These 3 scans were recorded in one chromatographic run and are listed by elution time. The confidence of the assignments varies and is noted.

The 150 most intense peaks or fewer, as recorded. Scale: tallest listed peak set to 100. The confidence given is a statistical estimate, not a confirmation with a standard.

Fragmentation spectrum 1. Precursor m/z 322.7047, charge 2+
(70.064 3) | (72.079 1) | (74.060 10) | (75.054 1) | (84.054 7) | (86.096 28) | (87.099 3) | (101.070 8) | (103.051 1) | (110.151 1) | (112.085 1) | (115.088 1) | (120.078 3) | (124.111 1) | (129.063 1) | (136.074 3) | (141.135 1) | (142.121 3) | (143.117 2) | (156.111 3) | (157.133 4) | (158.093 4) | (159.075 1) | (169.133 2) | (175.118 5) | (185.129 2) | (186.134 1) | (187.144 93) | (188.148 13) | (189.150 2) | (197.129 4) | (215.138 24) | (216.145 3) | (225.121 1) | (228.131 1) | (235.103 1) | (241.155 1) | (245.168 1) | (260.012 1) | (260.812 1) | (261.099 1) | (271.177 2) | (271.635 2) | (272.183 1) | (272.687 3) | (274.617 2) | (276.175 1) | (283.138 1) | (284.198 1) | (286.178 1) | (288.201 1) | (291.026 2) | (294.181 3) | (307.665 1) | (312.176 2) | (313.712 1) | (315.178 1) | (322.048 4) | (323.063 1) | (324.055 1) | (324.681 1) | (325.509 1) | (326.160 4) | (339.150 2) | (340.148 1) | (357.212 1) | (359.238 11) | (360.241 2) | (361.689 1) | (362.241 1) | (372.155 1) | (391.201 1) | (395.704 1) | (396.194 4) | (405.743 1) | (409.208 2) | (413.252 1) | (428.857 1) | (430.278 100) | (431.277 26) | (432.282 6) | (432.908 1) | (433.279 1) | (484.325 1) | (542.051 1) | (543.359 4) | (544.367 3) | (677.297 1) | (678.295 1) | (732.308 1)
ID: unknown
Neutral mass: 643.395 Da

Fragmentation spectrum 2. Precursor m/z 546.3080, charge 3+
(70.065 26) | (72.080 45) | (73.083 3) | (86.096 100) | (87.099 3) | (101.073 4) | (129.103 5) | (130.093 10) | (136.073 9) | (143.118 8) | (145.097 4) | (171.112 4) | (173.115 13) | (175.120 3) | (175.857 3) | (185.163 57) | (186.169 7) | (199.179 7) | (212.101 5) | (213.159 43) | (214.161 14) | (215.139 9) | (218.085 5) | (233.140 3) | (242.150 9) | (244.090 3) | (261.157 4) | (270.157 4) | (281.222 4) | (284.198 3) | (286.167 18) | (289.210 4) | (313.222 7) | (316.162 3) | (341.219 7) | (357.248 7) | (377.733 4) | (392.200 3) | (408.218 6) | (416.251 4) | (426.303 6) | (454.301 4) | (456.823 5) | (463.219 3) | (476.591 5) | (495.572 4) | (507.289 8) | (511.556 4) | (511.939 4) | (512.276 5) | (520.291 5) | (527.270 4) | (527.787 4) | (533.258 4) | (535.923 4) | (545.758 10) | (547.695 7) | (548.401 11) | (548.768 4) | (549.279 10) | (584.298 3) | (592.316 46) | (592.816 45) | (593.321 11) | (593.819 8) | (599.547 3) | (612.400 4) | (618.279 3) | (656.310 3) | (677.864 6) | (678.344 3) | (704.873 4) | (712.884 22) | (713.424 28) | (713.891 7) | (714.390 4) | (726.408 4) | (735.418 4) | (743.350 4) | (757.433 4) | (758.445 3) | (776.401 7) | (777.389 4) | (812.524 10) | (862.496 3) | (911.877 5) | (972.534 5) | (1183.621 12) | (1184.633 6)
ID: unidentified
Neutral mass: 1635.902 Da

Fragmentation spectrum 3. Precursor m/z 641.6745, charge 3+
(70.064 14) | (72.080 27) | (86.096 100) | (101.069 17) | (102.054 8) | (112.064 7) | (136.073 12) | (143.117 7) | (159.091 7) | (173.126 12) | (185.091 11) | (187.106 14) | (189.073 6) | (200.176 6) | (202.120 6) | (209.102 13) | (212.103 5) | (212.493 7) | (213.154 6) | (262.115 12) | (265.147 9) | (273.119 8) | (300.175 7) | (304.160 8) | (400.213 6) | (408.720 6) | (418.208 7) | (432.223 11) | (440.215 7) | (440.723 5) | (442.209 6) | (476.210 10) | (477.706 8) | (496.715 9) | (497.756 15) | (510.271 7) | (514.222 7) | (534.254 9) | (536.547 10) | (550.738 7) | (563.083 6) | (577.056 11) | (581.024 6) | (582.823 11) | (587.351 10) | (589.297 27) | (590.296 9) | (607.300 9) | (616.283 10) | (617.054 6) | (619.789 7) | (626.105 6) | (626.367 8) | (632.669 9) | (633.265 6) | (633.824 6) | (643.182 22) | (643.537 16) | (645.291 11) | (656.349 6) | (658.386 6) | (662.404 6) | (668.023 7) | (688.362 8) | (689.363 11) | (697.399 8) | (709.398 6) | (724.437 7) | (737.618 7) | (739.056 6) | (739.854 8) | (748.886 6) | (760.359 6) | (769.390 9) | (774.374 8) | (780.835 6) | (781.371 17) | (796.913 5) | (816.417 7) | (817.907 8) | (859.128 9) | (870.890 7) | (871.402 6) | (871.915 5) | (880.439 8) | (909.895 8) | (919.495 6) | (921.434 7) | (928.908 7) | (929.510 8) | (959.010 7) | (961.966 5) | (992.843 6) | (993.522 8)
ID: unidentified
Neutral mass: 1922.002 Da
A peptide near this m/z would explain some peaks: AHPDVFNVLLQVLEDGR [z=3] - b2+ 209.102, y4+ 476.210, y5+ 589.297, y6+ 688.362, y7+ 816.417, y8+ 929.510, b9+ 993.522

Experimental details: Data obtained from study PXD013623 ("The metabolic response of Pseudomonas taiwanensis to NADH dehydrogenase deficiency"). Species of origin: Pseudomonas taiwanensis. Sample conditions: strain: VLB120; material: cells. The digestion used trypsin. The mass spectrometer used for acquisition was 6550 iFunnel Q-TOF LC/MS.